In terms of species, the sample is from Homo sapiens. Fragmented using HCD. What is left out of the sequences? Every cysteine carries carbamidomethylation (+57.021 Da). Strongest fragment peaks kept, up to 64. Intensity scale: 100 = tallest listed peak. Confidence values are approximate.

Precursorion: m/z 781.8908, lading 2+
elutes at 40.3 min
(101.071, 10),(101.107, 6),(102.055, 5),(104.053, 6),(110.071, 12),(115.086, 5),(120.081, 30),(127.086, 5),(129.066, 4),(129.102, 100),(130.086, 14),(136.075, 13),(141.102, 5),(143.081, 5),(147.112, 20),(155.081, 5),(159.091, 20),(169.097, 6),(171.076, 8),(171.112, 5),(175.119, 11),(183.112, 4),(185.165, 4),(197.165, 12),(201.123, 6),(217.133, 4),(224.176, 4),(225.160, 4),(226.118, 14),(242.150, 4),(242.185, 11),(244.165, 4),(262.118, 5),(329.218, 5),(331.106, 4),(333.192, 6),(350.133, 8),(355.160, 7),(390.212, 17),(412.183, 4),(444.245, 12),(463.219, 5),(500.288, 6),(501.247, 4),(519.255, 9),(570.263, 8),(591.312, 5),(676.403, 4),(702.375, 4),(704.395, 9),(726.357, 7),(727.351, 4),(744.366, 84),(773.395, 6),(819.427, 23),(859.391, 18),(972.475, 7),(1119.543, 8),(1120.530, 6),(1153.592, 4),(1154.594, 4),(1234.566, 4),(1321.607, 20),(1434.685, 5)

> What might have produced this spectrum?
KLSDFIDPQEGWK (confidence 99%)

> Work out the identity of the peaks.
imm Q at 101.071 | a_1 at 101.107 | imm E at 102.055 | imm F at 120.081 | y_1-H2O at 129.102 | y_1-NH3 at 130.086 | y_1 at 147.112 | imm W at 159.091 | LS-H2O internal at 183.112 | LS internal at 201.123 | b_2-H2O at 224.176 | b_2-NH3 at 225.160 | PQ internal at 226.118 | b_2 at 242.185 | b_3 at 329.218 | y_2 at 333.192 | SDF internal at 350.133 | PQE internal at 355.160 | y_3 at 390.212 | PQEG internal at 412.183 | b_4 at 444.245 | LSDF internal at 463.219 | y_4-H2O at 501.247 | y_4 at 519.255 | b_5 at 591.312 | a_6 at 676.403 | b_6 at 704.395 | y_6-H2O at 726.357 | y_6 at 744.366 | b_7 at 819.427 | y_7 at 859.391 | y_8 at 972.475 | y_9 at 1119.543 | y_10 at 1234.566 | y_11 at 1321.607 | y_12 at 1434.685

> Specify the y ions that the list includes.
y1, y2, y3, y4, y6, y7, y8, y9, y10, y11 and y12.

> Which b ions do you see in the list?
b2, b3, b4, b5, b6 and b7.